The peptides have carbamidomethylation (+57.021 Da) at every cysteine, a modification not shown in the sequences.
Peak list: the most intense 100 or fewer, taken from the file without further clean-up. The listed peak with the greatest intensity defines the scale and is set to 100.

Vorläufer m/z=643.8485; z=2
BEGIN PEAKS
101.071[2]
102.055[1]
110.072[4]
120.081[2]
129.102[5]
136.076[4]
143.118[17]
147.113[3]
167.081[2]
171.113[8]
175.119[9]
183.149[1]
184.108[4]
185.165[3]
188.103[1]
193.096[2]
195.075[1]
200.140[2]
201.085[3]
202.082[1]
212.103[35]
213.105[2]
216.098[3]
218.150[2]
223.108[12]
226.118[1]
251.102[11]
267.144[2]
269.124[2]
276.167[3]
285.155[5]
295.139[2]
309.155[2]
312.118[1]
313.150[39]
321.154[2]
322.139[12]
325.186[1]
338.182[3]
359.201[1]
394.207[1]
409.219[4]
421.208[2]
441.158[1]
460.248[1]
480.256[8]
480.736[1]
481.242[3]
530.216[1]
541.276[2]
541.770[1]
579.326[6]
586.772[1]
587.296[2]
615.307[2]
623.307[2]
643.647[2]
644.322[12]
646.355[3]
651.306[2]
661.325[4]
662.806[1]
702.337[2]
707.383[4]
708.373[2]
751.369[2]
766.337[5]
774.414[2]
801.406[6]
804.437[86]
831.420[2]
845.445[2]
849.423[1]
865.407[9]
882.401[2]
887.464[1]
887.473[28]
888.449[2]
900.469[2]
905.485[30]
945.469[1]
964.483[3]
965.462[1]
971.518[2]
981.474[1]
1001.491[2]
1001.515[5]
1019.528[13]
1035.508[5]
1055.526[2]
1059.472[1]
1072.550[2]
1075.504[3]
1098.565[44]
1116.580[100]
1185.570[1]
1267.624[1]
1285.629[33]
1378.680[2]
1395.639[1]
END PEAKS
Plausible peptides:
1. AVPNTPQVAAYR (0.99)
Chemical formula: C57H91N17O17
Monoisotopic mass: 1285.6779 Da
Mass error: +3.5 ppm
Explained intensity: 67%
Precursor neutral mass: 1285.682 Da
Order not fixed by the main ion series: A1-V2
Matched peaks: 1116.580 [y10], 804.437 [y7], 1098.565 [y10-H2O], 313.150 [internal PNT], 212.103 [internal PN], 905.485 [y8], 887.473 [y8-H2O], 143.118 [a2], 1019.528 [y9], 175.119 [y1], 480.256 [y4], 171.113 [b2], 579.326 [y5], 1001.515 [y9-H2O], 136.076 [immonium Y], 409.219 [y3], 184.108 [internal PN-CO], 707.383 [y6], 216.098 [internal NT], 338.182 [y2], 295.139 [internal PNT-H2O], 708.373 [b7], 321.154 [y2-NH3], 213.105 [internal PN iso1], 101.071 [immonium Q], 226.118 [internal PQ], 325.186 [internal PQV], 394.207 [y7-NH3++], 188.103 [internal NT-CO]

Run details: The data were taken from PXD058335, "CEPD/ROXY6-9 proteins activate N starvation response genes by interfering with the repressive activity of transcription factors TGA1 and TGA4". The biological source of the sample is Arabidopsis thaliana. Recorded for this sample: strain: Col-0; material: root; treatment: biotin 150 µM, 1 h; extract: streptavidin pull-down of biotinylated proteins. Cleavage enzyme: trypsin. Spectra from Q Exactive HF. Peaks come from MaxQuant's processed lists, in which most multiply charged fragments are given as 1+.